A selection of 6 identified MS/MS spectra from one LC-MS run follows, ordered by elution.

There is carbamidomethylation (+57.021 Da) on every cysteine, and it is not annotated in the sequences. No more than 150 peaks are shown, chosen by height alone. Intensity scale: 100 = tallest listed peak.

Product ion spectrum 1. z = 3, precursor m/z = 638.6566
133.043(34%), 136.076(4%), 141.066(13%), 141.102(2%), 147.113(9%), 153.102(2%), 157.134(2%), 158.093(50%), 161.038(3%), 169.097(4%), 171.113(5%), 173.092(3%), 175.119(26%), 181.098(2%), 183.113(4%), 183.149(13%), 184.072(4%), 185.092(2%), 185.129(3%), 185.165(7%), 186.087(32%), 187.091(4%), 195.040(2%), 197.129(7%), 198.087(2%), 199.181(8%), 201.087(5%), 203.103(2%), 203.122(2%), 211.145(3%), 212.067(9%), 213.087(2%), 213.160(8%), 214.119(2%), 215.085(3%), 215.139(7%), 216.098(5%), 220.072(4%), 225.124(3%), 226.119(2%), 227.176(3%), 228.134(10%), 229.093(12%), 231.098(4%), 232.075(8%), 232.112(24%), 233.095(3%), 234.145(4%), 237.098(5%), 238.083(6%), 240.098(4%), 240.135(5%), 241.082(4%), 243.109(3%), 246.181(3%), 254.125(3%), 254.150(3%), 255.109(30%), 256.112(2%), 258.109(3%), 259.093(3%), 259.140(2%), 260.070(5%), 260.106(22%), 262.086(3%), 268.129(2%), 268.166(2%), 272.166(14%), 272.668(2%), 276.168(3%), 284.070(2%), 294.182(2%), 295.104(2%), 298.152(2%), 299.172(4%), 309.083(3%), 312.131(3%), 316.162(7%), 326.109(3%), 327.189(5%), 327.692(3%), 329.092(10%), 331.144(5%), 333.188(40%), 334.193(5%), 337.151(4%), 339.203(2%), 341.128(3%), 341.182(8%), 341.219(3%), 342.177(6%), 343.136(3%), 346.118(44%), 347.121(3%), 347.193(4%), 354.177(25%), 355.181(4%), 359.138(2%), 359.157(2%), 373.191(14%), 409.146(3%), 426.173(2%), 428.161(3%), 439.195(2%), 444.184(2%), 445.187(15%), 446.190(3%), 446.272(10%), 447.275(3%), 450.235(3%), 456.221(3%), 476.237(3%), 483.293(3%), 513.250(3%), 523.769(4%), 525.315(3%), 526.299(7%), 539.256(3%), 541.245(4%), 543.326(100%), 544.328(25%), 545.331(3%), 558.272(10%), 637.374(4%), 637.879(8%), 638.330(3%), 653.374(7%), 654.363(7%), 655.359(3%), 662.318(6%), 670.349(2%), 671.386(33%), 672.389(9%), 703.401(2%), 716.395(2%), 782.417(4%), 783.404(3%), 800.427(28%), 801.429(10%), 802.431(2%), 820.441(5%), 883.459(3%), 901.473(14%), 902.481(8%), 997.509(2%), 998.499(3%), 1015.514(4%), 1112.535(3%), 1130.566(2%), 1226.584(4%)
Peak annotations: y1 +R (175.119) | y2 +T (276.168) | y3 +G (333.188) | y4 +I (446.272) | y5 +P (543.326) | y5++ (272.166) | y6 +Q (671.386) | y7 +E (800.427) | y8 +T (901.473) | y9 +N (1015.514) | b2 +NA (186.087) | b3 +C (346.118) | b4 +V (445.187) | b5 +L (558.272) | y2-NH3 (259.140) | y3-NH3 (316.162) | y5-H2O (525.315) | y5-NH3 (526.299) | y6-H2O (653.374) | y6-NH3 (654.363) | y6-H2O++ (327.189) | y7-H2O (782.417) | y7-NH3 (783.404) | y8-H2O (883.459) | y9-H2O (997.509) | y9-NH3 (998.499) | y10-NH3 (1112.535) | y11-NH3 (1226.584) | b3-NH3 (329.092) | b4-NH3 (428.161) | b5-NH3 (541.245) | a2 (158.093) | internal IG (171.113) | internal PI-CO (183.149) | internal VL-CO (185.165) | internal NT-H2O (198.087) | internal LL-CO (199.181) | internal TE-CO (203.103) | internal PI (211.145) | internal TE-H2O (213.087) | internal VL (213.160) | internal NT (216.098) | internal QP (226.119) | internal LL (227.176) | internal LN (228.134) | internal NN (229.093) | internal TE (231.098) | internal AC (232.075) | internal CV-CO (232.112) | internal EQ-H2O (240.098) | internal EQ (258.109) | internal CV (260.106) | internal PIG (268.166) | internal ACV (331.144) | internal QPI (339.203) | internal LLN (341.219) | internal LNN (342.177) | internal NNN (343.136) | internal TEQ (359.157) | internal CVL (373.191) | internal NNNT (444.184) | internal LNNN (456.221) | imm(C(cam)) (133.043) | b2 isotope (187.091) | y5++ isotope (272.668) | y6-H2O++ isotope (327.692) | y3 isotope (334.193) | b3 isotope (347.121) | b4 isotope (446.190) | y4 isotope (447.275) | y5 isotope (544.328) | y5 2nd isotope (545.331) | y6 isotope (672.389) | y7 isotope (801.429) | y7 2nd isotope (802.431) | y8 isotope (902.481)
Proposed sequence: NACVLLNNNTEQPIGTR (0.99)

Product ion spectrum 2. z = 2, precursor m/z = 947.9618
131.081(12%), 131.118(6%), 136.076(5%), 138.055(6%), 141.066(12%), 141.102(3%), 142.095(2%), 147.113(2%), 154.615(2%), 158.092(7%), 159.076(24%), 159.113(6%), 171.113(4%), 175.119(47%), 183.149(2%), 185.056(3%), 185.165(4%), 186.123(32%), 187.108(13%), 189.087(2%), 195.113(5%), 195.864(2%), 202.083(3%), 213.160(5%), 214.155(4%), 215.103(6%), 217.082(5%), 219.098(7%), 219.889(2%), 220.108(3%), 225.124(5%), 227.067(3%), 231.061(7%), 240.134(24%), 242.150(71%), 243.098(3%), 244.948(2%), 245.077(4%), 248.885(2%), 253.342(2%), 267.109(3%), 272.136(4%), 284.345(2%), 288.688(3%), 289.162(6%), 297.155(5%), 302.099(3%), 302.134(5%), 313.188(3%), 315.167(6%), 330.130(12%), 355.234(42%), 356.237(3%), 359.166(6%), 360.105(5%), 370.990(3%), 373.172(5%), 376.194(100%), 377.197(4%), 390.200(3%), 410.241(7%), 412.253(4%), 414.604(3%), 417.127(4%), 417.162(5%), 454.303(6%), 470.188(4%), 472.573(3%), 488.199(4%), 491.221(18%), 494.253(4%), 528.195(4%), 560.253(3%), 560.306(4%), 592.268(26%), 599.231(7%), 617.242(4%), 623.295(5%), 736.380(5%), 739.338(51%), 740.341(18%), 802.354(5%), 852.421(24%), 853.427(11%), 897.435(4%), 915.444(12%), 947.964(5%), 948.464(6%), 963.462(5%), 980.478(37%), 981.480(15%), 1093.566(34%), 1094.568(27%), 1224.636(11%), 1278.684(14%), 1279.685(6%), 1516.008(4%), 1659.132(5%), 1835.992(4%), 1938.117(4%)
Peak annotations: y1 +R (175.119) | y2 +N (289.162) | y3 +S (376.194) | y4 +D (491.221) | y5 +T (592.268) | y6 +F (739.338) | y7 +I (852.421) | y8 +Q (980.478) | y9 +L (1093.566) | y11 +GK (1278.684) | b2 +AS (159.076) | b4 +VD (373.172) | b5 +D (488.199) | b6 +E (617.242) | b8 +GK (802.354) | b9 +L (915.444) | y1-NH3 (158.092) | y2-NH3 (272.136) | y3-NH3 (359.166) | y8-NH3 (963.462) | b2-H2O (141.066) | b3-H2O (240.134) | b5-H2O (470.188) | b6-H2O (599.231) | b9-H2O (897.435) | a2 (131.081) | parent++ (947.964) | internal SV-CO (159.113) | internal GK (186.123) | internal SV (187.108) | internal TD-CO (189.087) | internal SN (202.083) | internal LQ-CO (214.155) | internal VD (215.103) | internal TD (217.082) | internal DE-H2O (227.067) | internal DD (231.061) | internal LQ (242.150) | internal DE (245.077) | internal EGK-H2O (297.155) | internal DEG (302.099) | internal SVD (302.134) | internal EGK (315.167) | internal VDD (330.130) | internal LQI (355.234) | internal DDE (360.105) | internal DDEG (417.127) | internal SVDD (417.162) | internal LQI isotope (356.237) | y3 isotope (377.197) | y6 isotope (740.341) | y7 isotope (853.427) | parent++ isotope (948.464) | y8 isotope (981.480) | y9 isotope (1094.568) | y11 isotope (1279.685)
Proposed sequence: ASVDDEGKLQIFTDSNR (0.99)

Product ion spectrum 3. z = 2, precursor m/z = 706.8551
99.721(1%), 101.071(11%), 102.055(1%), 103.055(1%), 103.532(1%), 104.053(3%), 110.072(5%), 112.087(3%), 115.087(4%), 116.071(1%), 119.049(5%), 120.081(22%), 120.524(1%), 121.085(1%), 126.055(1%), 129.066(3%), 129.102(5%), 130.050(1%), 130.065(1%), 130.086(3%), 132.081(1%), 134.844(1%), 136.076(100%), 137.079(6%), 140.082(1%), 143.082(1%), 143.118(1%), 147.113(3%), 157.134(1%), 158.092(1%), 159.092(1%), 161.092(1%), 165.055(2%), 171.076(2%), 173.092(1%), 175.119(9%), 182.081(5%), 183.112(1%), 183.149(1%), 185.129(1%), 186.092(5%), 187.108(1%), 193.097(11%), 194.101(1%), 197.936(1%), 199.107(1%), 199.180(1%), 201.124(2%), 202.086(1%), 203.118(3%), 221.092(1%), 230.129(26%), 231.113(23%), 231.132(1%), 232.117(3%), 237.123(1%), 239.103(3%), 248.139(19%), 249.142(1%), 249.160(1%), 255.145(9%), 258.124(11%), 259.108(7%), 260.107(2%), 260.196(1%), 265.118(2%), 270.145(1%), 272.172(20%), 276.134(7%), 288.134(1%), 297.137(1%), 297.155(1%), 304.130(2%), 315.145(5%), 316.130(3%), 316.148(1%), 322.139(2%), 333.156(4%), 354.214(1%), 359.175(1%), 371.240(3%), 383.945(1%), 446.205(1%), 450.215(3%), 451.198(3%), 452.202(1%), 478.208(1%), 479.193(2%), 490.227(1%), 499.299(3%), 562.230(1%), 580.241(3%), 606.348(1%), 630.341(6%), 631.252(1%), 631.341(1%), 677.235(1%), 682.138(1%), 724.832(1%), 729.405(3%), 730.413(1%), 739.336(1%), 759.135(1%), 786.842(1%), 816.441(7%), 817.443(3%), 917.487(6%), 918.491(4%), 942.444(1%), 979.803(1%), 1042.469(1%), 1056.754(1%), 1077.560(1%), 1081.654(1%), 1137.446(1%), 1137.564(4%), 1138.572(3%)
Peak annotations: y1 +R (175.119) | y2 +P (272.172) | y3 +V (371.240) | y4 +Q (499.299) | y5 +M (630.341) | y6 +V (729.405) | y7 +S (816.441) | y8 +T (917.487) | y10 +GY (1137.564) | b2 +QF (276.134) | b3 +G (333.156) | b9 (1042.469) | y1-NH3 (158.092) | y2-NH3 (255.145) | y3-NH3 (354.214) | b2-H2O (258.124) | b2-NH3 (259.108) | b3-H2O (315.145) | b3-NH3 (316.130) | b4-H2O (478.208) | b4-NH3 (479.193) | b5-NH3 (580.241) | a1 (101.071) | a2 (248.139) | internal SV (187.108) | internal GY-CO (193.097) | internal GY (221.092) | internal YT-CO (237.123) | internal MQ (260.107) | internal YT (265.118) | internal GYT-H2O (304.130) | internal GYT (322.139) | internal VMQ (359.175) | internal SVMQ (446.205) | imm(M) (104.053) | imm(R-NH3) (112.087) | imm(F) (120.081) | imm(Y) (136.076) | imm(F) isotope (121.085) | imm(Y) isotope (137.079) | internal GY-CO isotope (194.101) | a2 isotope (249.142) | b3-H2O isotope (316.148) | y5 isotope (631.341) | y6 isotope (730.413) | y7 isotope (817.443) | y8 isotope (918.491) | y10 isotope (1138.572)
Proposed sequence: QFGYTSVMQVPR (0.99)

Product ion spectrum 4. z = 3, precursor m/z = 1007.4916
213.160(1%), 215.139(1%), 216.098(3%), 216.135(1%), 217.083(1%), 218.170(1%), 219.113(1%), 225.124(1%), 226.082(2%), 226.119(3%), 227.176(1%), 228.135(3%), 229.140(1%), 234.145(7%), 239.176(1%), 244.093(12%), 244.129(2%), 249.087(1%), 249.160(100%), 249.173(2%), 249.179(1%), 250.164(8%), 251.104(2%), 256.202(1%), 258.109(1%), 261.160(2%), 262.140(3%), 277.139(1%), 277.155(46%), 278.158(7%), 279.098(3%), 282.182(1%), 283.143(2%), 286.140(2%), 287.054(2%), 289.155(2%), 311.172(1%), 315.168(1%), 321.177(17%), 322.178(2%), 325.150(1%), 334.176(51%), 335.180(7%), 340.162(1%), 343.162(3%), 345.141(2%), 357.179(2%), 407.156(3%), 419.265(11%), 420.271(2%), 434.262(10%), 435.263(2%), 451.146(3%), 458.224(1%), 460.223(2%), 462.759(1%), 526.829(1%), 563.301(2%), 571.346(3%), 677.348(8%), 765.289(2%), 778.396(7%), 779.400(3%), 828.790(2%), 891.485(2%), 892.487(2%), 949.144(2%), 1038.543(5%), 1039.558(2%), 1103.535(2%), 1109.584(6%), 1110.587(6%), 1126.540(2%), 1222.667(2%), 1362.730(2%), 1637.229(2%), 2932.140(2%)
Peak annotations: y2 +SK (234.145) | y3 +S (321.177) | y4 +L (434.262) | y5 +E (563.301) | y6 +N (677.348) | y7 +T (778.396) | y8 +L (891.485) | y9 +F (1038.543) | y10 +A (1109.584) | y11 +I (1222.667) | b2 +YL (277.155) | b3 +G (334.176) | y2-H2O (216.135) | a2 (249.160) | internal LT (215.139) | internal TN (216.098) | internal SE (217.083) | internal AF (219.113) | internal GIG (228.135) | internal DQ (244.093) | internal DK (244.129) | internal DY-CO (251.104) | internal EQ (258.109) | internal FL (261.160) | internal DY (279.098) | internal IGD (286.140) | internal GIGD (343.162) | internal SEQ (345.141) | internal NEL (357.179) | internal YDQ (407.156) | internal GDYD (451.146) | internal LTNE (458.224) | a2 isotope (250.164) | b2 isotope (278.158) | y3 isotope (322.178) | b3 isotope (335.180) | y4 isotope (435.263) | y7 isotope (779.400) | y10 isotope (1110.587)
Proposed sequence: YLGIGDYDQWSEQDKIAFLTNELSSK (0.90)

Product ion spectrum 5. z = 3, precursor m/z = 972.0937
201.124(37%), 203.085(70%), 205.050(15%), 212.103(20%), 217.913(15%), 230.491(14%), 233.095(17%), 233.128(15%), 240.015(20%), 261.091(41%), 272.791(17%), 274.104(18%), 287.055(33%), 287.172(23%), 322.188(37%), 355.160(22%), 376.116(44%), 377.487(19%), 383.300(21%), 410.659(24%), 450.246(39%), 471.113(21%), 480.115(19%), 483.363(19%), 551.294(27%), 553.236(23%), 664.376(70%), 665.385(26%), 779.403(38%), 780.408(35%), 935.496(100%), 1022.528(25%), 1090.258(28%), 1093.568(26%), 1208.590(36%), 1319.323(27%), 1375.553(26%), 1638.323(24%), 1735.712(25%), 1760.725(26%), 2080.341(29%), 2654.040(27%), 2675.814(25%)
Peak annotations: y2 +FR (322.188) | y3 +Q (450.246) | y4 +T (551.294) | y5 +L (664.376) | y6 +D (779.403) | y8 +GV (935.496) | y9 +S (1022.528) | y10 +A (1093.568) | y11 +D (1208.590) | b6 (553.236) | b13 (1375.553) | internal DGT (274.104) | internal MED (376.116) | y5 isotope (665.385) | y6 isotope (780.408)
Proposed sequence: HDGTAATCEDFVAAMEDASGVDLTQFR (0.90)

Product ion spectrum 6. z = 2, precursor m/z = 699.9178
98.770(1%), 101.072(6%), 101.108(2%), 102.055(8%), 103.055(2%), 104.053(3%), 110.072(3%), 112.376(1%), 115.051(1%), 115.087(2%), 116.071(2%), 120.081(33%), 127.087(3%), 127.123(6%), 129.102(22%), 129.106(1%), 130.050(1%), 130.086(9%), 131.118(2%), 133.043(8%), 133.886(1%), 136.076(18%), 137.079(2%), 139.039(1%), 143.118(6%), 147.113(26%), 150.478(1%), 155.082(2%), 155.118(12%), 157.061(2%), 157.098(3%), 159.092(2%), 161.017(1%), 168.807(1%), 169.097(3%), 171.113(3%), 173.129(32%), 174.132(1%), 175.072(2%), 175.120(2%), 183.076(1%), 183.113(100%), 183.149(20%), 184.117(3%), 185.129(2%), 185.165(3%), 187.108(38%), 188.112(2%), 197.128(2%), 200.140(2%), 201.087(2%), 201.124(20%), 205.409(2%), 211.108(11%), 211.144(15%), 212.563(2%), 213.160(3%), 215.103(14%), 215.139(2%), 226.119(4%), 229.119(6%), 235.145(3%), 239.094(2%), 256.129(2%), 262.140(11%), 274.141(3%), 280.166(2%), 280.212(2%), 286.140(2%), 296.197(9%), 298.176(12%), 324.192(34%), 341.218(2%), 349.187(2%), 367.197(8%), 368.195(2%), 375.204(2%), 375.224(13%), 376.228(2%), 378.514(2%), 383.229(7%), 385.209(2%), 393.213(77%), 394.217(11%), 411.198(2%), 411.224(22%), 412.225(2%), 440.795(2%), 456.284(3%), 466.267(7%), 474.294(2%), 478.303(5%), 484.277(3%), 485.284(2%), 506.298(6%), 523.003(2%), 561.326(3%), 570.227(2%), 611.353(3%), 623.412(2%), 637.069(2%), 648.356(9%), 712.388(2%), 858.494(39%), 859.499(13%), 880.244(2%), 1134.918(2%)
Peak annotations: y1 +K (147.113) | y2 +D (262.140) | y3 +L (375.224) | y4 +V (474.294) | y5 +S (561.326) | y6 +S (648.356) | y8 +PL (858.494) | b3 +QVL (341.218) | y1-H2O (129.102) | y1-NH3 (130.086) | y4-H2O (456.284) | b2-NH3 (211.108) | b3-NH3 (324.192) | b4-NH3 (411.224) | a1 (101.072) | a2 (200.140) | internal SSV-H2O (256.129) | internal SSV (274.141) | internal SLP-H2O (280.166) | internal SLP (298.176) | internal PLSS (385.209) | internal PLSSV (484.277) | imm(K) (101.108) | y3 isotope (376.228) | b4-NH3 isotope (412.225) | internal PLSSV isotope (485.284) | y8 isotope (859.499)
Proposed sequence: QVLSLPLSSVLDK (0.99)

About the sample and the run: Organism(s): Vibrio anguillarum. The study examines how the fish pathogen Vibrio anguillarum adapts its proteome to conditions mimicking vibriosis: growth phase, oxidative stress, iron limitation and exposure to salmon serum (complement). Cell pellets and secretomes were profiled by label-free proteomics. The protein sample was treated with trypsin for digestion. Instrument: Q Exactive, HCD.